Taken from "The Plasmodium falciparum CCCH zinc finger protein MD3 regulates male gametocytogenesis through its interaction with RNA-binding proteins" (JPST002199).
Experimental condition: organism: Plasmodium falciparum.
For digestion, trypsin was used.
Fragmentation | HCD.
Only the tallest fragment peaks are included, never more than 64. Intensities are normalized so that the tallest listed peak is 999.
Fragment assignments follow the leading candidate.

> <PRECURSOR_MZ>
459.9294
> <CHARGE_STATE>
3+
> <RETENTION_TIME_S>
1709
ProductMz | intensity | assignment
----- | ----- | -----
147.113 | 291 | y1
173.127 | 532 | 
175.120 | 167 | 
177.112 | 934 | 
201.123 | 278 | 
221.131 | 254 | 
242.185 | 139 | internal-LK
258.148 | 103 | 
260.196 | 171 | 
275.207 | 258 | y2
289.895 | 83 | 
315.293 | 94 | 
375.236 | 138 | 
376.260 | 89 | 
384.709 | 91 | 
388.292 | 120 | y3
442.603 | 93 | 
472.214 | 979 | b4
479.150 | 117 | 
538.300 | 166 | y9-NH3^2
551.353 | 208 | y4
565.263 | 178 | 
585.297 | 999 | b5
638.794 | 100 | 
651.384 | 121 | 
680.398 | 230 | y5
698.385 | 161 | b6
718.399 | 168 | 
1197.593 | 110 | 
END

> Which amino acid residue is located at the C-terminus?
Lysine (K)

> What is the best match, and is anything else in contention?
ERADLIEYLKK
ID confidence: firm

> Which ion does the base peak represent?
The annotation at m/z 585.297 is b5, which stands for the first 5 residues (ERADL), charge 1+.